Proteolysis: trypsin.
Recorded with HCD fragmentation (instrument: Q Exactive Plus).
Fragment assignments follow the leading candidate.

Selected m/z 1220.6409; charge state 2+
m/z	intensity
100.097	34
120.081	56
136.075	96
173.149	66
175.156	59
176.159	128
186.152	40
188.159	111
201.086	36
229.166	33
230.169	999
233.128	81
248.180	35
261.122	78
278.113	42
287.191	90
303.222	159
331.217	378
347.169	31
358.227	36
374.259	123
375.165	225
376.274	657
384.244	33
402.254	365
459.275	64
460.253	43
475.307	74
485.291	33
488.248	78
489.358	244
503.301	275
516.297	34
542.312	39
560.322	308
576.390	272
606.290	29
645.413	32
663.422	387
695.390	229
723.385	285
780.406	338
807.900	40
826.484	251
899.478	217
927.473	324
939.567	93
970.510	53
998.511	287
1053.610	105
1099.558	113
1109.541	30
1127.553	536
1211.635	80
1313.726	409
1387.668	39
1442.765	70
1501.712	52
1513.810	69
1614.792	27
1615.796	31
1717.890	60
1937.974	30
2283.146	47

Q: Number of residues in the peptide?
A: 18 amino acid residues.

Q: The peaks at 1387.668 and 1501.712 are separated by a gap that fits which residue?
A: The distance between the peaks is 114.044, which fits the residue mass of asparagine (N), 114.043.

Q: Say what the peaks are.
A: 376.27 = y1 +K[+229.1629]; 489.36 = y2 +L; 576.39 = y3 +S; 663.42 = y4 +S; 826.48 = y5 +Y; 939.57 = y6 +L; 1053.61 = y7 +N; 1313.73 = y9 +PY; 1442.77 = y10 +E; 1513.81 = y11 +A; 1717.89 = y13 +GF; 1937.97 = y15 +GY; 331.22 = b1 +[+229.1629]-T; 402.25 = b2 +A; 503.30 = b3 +T; 560.32 = b4 +G; 723.39 = b5 +Y; 780.41 = b6 +G; 927.47 = b7 +F; 998.51 = b8 +A; 1127.55 = b9 +E; 1387.67 = b11 +PY; 1501.71 = b12 +N; 1614.79 = b13 +L; 645.41 = y4-18; 384.24 = b2-18; 485.29 = b3-18; 542.31 = b4-18; 1109.54 = b9-18; 303.22 = a1; 374.26 = a2; 475.31 = a3; 695.39 = a5; 899.48 = a7; 970.51 = a8; 1099.56 = a9; 1211.64 = prec-18^2; 201.09 = AE internal; 233.13 = PY-28 internal; 261.12 = PY internal; 278.11 = YN internal; 375.17 = PYN internal; 488.25 = PYNL internal; 120.08 = Imm-F; 136.08 = Imm-Y; 230.17 = tag ion; 1615.80 = b13 iso1

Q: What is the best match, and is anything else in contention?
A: [+229.1629]-TATGYGFAEPYNLYSSLK[+229.1629]
Certainty: secure

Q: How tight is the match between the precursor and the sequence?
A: Calculated m/z: 1220.6437; error: -2.3 ppm.